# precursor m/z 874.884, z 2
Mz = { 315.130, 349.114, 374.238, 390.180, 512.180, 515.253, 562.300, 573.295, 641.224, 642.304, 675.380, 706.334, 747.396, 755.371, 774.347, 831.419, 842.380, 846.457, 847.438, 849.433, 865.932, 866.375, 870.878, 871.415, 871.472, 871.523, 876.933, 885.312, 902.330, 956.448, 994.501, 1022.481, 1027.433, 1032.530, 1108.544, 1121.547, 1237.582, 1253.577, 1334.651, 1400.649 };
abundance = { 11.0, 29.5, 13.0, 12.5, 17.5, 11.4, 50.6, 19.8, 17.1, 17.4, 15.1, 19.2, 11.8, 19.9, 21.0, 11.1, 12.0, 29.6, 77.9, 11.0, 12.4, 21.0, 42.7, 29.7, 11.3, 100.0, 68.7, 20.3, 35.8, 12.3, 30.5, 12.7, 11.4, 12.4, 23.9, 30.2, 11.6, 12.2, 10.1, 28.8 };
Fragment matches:
374.238 y3 +NIK
562.300 y5 +GM
675.380 y6 +I
847.438 y8 +GD
994.501 y9 +F
1108.544 y10 +N
1237.582 y11 +E
1400.649 y12 +Y
774.347 y13++ +M[Oxidation]
349.114 b3 +SNM[Oxidation]
512.180 b4 +Y
641.224 b5 +E
902.330 b7 +NF
885.312 b7-NH3
866.375 precursor-NH3++
Proposed peptide: SNM[Oxidation]YENFGDIGMNIK (confidence 99%)
Calculated monoisotopic mass: 1747.7546 Da; Share of listed intensity explained: 43%; Bonds covered: 9 of 14; From protein: Vacuolar protein sorting-associated protein 45 homolog (VPS45, O49048); Position in protein: 284-298; Taxon: Arabidopsis thaliana; Precursor neutral mass: 1747.753 Da; Order not fixed by the main ion series: S1-N2, G8-D9, G11-M12, N13-K15

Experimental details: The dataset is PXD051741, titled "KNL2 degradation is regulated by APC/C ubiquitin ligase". The sample comes from Arabidopsis thaliana. Experimental condition: extract: IgG bead affinity purification, in-gel tryptic digest. The digestion used trypsin. Analysis was carried out on maXis.